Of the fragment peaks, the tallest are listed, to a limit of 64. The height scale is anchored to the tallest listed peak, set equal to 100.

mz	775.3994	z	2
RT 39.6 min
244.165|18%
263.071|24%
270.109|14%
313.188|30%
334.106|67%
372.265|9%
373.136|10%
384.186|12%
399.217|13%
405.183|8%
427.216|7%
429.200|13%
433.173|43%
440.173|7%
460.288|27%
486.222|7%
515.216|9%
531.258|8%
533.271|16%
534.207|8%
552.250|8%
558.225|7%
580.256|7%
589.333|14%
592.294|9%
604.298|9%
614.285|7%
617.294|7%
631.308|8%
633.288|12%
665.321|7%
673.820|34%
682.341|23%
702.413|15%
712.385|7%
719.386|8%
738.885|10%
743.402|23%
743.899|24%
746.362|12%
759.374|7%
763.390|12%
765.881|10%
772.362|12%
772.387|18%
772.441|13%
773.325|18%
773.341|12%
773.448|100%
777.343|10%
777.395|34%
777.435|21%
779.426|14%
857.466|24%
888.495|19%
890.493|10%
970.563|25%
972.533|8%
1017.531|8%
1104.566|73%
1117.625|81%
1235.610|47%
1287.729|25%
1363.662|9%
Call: DM(ox)AVFINEELKPK
ID confidence: 0.99
Chemical formula: C69H112N16O22S
Precursor error: -1.0 ppm
Share of listed intensity explained: 33%
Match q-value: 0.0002
Order taken from the database: D1-M2, N7-L10, P12-K13
Peak assignments: y2+ (244.165), y3+ (372.265), y7+ (857.466), y8+ (970.563), y9+ (1117.625), y11+ (1287.729), b2+ (263.071), b3+ (334.106), b4+ (433.173), b3-CH4SO+ (270.109), a4+ (405.183), precursor-CH4SO++ (743.402), int(NEE) (373.136), int(INEE) (486.222), precursor-CH4SO++ iso1 (743.899)
Looks chimeric with: ALQMSEWLEANKK, 2+, precursor 774.40. Ions: b3+ (313.188), y4+ (460.288), b5+ (531.258), y5+ (589.333), y6+ (702.413), y7+ (888.495), y8+ (1017.531), y9+ (1104.566), y10+ (1235.610), y11+ (1363.662)

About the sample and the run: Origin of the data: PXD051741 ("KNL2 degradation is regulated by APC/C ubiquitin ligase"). Taxonomy: Arabidopsis thaliana. Sample conditions: extract: IgG bead affinity purification, in-gel tryptic digest. Digestion of the proteins employed trypsin. Note that the instrument was maXis.